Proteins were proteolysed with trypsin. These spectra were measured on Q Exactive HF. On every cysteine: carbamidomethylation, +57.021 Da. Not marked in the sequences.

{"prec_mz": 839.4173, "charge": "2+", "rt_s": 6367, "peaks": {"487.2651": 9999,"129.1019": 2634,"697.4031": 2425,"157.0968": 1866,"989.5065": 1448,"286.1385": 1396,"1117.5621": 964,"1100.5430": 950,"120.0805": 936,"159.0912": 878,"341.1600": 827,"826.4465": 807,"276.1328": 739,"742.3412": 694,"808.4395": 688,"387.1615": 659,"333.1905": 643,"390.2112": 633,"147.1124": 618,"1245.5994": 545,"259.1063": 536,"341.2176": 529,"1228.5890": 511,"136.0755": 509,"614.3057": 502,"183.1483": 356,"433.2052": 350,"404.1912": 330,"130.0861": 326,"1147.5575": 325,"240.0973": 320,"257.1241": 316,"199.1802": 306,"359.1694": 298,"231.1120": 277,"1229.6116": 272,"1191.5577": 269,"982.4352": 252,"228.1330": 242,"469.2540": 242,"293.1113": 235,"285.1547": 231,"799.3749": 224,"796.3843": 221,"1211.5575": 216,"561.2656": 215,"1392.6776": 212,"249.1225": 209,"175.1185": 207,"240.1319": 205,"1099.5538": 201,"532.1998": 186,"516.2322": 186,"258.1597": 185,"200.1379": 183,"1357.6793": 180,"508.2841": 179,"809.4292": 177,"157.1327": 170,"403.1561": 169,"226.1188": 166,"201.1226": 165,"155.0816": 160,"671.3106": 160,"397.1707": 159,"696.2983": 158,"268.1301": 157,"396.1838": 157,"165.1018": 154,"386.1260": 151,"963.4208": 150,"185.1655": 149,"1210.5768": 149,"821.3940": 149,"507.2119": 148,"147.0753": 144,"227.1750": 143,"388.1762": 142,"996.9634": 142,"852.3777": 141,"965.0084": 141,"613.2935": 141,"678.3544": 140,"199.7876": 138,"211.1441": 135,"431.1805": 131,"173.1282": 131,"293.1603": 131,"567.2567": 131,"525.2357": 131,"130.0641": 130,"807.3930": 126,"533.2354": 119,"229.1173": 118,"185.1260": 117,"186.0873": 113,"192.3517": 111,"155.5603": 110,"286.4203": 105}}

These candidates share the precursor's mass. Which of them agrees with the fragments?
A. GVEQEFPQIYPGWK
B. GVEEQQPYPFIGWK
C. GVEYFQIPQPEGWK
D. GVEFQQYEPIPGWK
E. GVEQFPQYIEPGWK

(D)

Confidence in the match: confident, 99%
Identified fragments: 120.08 is imm(F); 129.10 is a_2; 130.09 is y_1-NH3; 136.08 is imm(Y); 147.11 is y_1; 155.08 is int(PG); 157.10 is b_2; 159.09 is imm(W); 183.15 is int(PI-CO); 201.12 is int(VE-CO); 211.14 is int(PI); 229.12 is int(VE); 257.12 is int(QQ); 268.13 is b_3-H2O; 276.13 is int(FQ); 286.14 is b_3; 293.11 is int(YE); 333.19 is y_2; 341.16 is int(PGW); 390.21 is y_3; 404.19 is int(FQQ); 433.21 is b_4; 469.25 is y_4-H2O; 487.27 is y_4; 533.24 is int(EFQQ); 561.27 is b_5; 567.26 is int(FQQY); 614.31 is y_10-H2O^2+; 671.31 is b_6-H2O; 697.40 is y_6; 808.44 is y_7-H2O; 826.45 is y_7; 852.38 is b_7; 963.42 is b_8-H2O; 989.51 is y_8; 1099.55 is y_9-H2O; 1100.54 is y_9-NH3; 1117.56 is y_9; 1191.56 is b_10; 1228.59 is y_10-NH3; 1392.68 is y_11